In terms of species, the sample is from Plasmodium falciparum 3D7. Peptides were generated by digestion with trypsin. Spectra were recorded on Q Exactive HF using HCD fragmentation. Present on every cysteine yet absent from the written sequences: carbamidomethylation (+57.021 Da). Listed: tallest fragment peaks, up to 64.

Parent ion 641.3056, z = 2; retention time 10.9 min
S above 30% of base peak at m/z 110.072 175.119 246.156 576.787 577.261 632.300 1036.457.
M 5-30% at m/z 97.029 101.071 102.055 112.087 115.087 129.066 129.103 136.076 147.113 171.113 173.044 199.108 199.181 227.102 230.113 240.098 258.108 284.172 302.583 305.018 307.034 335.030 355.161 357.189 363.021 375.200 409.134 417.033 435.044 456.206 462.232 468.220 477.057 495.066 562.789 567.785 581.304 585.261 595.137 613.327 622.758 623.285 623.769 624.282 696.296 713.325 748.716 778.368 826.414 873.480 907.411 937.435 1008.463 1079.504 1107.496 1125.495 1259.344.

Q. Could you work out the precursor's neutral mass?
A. M = (m/z − 1.00728) × 2 = 1280.597 Da.

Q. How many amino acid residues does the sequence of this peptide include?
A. Number of residues: 11.

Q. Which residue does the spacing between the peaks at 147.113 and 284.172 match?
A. gap=137.059; residue=histidine (H); residue mass=137.059

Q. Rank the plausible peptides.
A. TPEQIQGDEHK
Certainty: confident, 99%

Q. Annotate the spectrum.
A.
mz,ion
101.07,immonium Q
102.06,immonium E
110.07,immonium H
129.10,y1-H2O
147.11,y1
171.11,a2
199.11,b2
284.17,y2
355.16,PEQ internal
456.21,b4
585.26,y5
632.30,p-H2O++
696.30,y6-NH3
713.33,y6
826.41,y7
937.44,y8-NH3

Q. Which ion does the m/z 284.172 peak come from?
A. The peak at m/z 284.172 is the ion y2, which here means the last 2 residues (HK), charge 1+.

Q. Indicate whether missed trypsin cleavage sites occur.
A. No site was missed.